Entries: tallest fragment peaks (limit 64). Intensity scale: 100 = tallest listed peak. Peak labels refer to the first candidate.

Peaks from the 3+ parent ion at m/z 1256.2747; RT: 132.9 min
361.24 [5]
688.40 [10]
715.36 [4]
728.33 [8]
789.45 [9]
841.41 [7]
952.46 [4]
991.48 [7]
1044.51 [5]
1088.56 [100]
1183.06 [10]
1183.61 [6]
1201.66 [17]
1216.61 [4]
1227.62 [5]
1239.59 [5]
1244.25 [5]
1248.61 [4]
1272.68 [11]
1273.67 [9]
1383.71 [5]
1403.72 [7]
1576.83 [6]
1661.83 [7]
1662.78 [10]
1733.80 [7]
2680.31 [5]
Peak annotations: y(3) (361.24), y(6) (688.40), y(7) (789.45), y(10) (1088.56), y(11) (1201.66), y(12) (1272.68), y(13) (1403.72), y(18)-NH3++ (952.46), b(12)-H2O (1227.62), b(21)-H2O++ (1044.51)
Possible sequences:
1) GMVSLSEIEVSLAKDAESSTAEEMALPSDTPMVLTK	0.60
2) anything else	0.40
Measured neutral mass: 3765.802 Da

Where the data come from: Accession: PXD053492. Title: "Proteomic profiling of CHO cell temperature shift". Sampled organism(s): Cricetulus griseus. Peptides were generated by digestion with trypsin. Mass spectrometer Orbitrap Eclipse, fragmentation HCD.